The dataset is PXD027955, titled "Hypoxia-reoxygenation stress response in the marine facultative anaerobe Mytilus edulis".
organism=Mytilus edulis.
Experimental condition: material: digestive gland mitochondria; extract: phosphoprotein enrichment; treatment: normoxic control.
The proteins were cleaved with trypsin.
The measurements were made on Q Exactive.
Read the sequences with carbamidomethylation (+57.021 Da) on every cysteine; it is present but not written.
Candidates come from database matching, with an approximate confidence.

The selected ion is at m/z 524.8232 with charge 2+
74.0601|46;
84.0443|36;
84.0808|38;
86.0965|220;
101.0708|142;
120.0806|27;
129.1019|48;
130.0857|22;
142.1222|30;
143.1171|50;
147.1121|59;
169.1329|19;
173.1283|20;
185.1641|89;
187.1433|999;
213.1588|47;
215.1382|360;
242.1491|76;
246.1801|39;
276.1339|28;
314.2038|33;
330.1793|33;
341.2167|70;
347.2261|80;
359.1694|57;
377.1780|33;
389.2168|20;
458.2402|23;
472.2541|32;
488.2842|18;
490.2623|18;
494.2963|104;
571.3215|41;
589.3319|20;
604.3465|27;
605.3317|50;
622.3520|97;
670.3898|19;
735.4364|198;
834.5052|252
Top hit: TLVIQFTVK
Chance of being right: 99%
PTMs: none | Formula: C50H85N11O13 | Monoisotopic mass: 1047.6328 Da | Measured neutral mass: 1047.632 Da | Stretches of unproven order: T1-L2
Fragment matches: 187.1433 is a2, 215.1382 is b2, 834.5052 is y7, 86.0965 is L/I immonium, 735.4364 is y6, 101.0708 is Q immonium, 494.2963 is y4, 622.3520 is y5, 185.1641 is int(LV-28), 347.2261 is y3, 242.1491 is int(IQ), 341.2167 is int(VIQ), 147.1121 is y1, 359.1694 is int(QFT-18), 605.3317 is y5-17, 129.1019 is y1-18, 213.1588 is int(LV), 74.0601 is a1, 246.1801 is y2, 84.0808 is K-17 immonium, 84.0443 is Q-17 immonium, 314.2038 is b3, 377.1780 is int(QFT), 276.1339 is int(QF), 604.3465 is y5-18, 120.0806 is F immonium, 130.0857 is y1-17, 389.2168 is int(IQF), 488.2842 is int(VIQF), 490.2623 is int(IQFT)